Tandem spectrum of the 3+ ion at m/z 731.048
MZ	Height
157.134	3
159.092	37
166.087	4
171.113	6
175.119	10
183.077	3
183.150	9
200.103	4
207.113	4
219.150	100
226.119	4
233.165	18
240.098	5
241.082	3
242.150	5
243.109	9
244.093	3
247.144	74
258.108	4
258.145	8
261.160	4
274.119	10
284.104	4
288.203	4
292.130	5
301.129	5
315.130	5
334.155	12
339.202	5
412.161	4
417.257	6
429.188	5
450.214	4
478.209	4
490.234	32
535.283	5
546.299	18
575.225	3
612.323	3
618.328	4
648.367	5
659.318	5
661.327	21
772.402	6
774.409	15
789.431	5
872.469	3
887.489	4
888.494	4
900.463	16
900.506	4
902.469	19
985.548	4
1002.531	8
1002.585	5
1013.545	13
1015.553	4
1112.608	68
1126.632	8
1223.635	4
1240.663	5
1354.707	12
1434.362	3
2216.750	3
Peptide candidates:
  VFIGSFWNQPLQIDENRK (99%)
Modified residues: none
Chemical formula: C101H151N27O28
Monoisotopic mass: 2190.1222 Da
Share of listed intensity explained: 69%
Backbone bonds with an ion: 9 of 17
Order taken from the database: V1-F2, I3-W7, E15-K18
Assignments: {"immonium W": 159.092, "internal-IG": 171.113, "a2": 219.150, "internal-QP": 226.119, "internal-FI-CO": 233.165, "internal-LQ": 242.150, "internal-NQ": 243.109, "internal-EN": 244.093, "b2": 247.144, "internal-IGS": 258.145, "internal-FI": 261.160, "internal-GSF-H2O": 274.119, "internal-GSF": 292.130, "internal-WN": 301.129, "internal-FW": 334.155, "internal-QPL": 339.202, "internal-WNQ": 429.188, "internal-GSFW": 478.209, "y4": 546.299, "y10-NH3^2+": 612.323, "y5": 661.327, "y6": 774.409, "y7": 902.469, "y8": 1015.553, "y9": 1112.608, "y10-NH3": 1223.635, "y10": 1240.663, "y11": 1354.707}

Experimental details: Digestion was done with trypsin. Instrument | Q Exactive.